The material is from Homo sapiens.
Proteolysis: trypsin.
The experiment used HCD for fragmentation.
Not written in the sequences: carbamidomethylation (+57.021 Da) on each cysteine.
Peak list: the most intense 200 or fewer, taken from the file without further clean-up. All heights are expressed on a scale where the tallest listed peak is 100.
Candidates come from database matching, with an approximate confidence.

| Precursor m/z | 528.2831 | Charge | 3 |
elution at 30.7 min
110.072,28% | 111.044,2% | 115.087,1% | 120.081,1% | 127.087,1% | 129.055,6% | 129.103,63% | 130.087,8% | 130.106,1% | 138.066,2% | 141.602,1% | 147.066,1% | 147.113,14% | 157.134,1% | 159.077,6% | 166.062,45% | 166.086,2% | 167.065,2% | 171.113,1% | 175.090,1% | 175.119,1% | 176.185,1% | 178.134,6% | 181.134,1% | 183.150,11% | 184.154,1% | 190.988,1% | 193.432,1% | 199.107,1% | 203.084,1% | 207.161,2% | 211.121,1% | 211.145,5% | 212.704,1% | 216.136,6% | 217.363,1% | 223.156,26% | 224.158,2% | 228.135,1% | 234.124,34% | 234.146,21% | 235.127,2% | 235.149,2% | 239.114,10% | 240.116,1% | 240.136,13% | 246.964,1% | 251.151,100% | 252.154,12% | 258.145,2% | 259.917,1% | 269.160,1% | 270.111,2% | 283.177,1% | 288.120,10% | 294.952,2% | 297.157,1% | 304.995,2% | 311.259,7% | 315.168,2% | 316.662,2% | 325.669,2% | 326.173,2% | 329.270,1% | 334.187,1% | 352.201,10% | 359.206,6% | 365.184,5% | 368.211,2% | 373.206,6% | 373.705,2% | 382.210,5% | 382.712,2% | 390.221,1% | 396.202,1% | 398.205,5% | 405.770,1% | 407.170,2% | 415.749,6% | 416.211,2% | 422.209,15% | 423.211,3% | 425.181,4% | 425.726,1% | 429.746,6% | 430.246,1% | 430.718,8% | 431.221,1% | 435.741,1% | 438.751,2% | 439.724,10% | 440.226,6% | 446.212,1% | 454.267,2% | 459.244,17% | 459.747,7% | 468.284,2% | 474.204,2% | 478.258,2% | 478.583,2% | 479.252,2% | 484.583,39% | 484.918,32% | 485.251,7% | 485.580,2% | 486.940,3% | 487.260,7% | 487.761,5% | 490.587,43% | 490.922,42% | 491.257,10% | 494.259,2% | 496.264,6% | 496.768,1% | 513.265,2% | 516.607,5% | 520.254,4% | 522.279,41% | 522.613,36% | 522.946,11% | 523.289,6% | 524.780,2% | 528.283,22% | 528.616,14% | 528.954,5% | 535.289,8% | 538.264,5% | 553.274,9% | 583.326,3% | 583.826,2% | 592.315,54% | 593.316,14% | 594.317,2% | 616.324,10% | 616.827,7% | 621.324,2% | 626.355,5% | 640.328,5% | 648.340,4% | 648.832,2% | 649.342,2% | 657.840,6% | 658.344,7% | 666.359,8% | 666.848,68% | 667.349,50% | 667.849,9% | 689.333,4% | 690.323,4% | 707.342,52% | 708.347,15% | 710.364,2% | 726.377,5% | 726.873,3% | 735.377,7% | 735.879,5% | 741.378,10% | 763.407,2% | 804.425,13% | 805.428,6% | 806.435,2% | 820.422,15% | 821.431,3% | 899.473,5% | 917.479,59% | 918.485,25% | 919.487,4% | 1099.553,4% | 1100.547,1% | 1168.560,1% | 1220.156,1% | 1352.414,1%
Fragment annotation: 147.11 is y1 +K, 234.15 is y2 +S, 365.18 is y3 +M, 422.21 is y4 +G, 535.29 is y5 +I, 592.32 is y6 +G, 707.34 is y7 +N[Deamidated], 820.42 is y8 +L, 917.48 is y9 +P, 459.24 is y9²⁺, 523.29 is y10²⁺ +K, 616.32 is y12²⁺ +GE, 666.85 is y13²⁺ +T, 735.38 is y14²⁺ +H, 490.59 is y14³⁺, 251.15 is b2 +IH, 352.20 is b3 +T, 538.26 is b5 +GE, 666.36 is b6 +K, 763.41 is b7 +P, 382.21 is b7²⁺, 438.75 is b8²⁺ +L, 496.26 is b9²⁺ +N[Deamidated], 524.78 is b10²⁺ +G, 129.10 is y1-H2O, 130.09 is y1-NH3, 216.14 is y2-H2O, 689.33 is y7-H2O, 899.47 is y9-H2O, 657.84 is y13-H2O²⁺, 726.38 is y14-H2O²⁺, 334.19 is b3-H2O, 520.25 is b5-H2O, 373.21 is b7-H2O²⁺, 429.75 is b8-H2O²⁺, 487.26 is b9-H2O²⁺, 223.16 is a2, 522.28 is p-H2O³⁺, 528.28 is p³⁺, 159.08 is internal TG, 171.11 is internal GI, 183.15 is internal PL-CO, 211.12 is internal HT-CO, 211.15 is internal PL, 228.14 is internal GIG, 239.11 is internal HT, 240.14 is internal EK-H2O, 258.15 is internal EK, 270.11 is internal TGE-H2O, 288.12 is internal TGE, 297.16 is internal GEK-H2O, 315.17 is internal GEK, 326.17 is internal PLN[Deamidated], 425.18 is internal HTGE, 454.27 is internal KPLN[Deamidated], 468.28 is internal EKPL, 110.07 is immonium H, 130.11 is y1-H2O M+1, 184.15 is internal PL-CO M+1, 224.16 is a2 M+1, 235.15 is y2 M+1, 240.12 is internal HT M+1, 252.15 is b2 M+1, 373.71 is b7-H2O²⁺ M+1, 382.71 is b7²⁺ M+1, 423.21 is y4 M+1, 430.25 is b8-H2O²⁺ M+1, 459.75 is y9²⁺ M+1, 487.76 is b9-H2O²⁺ M+1, 490.92 is y14³⁺ M+1, 491.26 is y14³⁺ M+2, 496.77 is b9²⁺ M+1, 522.61 is p-H2O³⁺ M+1, 522.95 is p-H2O³⁺ M+2, 528.62 is p³⁺ M+1, 528.95 is p³⁺ M+2, 593.32 is y6 M+1, 594.32 is y6 M+2, 616.83 is y12²⁺ M+1, 658.34 is y13-H2O²⁺ M+1, 667.35 is y13²⁺ M+1, 667.85 is y13²⁺ M+2, 708.35 is y7 M+1, 726.87 is y14-H2O²⁺ M+1, 735.88 is y14²⁺ M+1, 821.43 is y8 M+1, 918.49 is y9 M+1, 919.49 is y9 M+2
Possible identities:
  IHTGEKPLN[Deamidated]GIGMSK [confident, 99%]
Error: +5.7 ppm | Share of listed intensity explained: 75% | Neutral mass: 1581.827 Da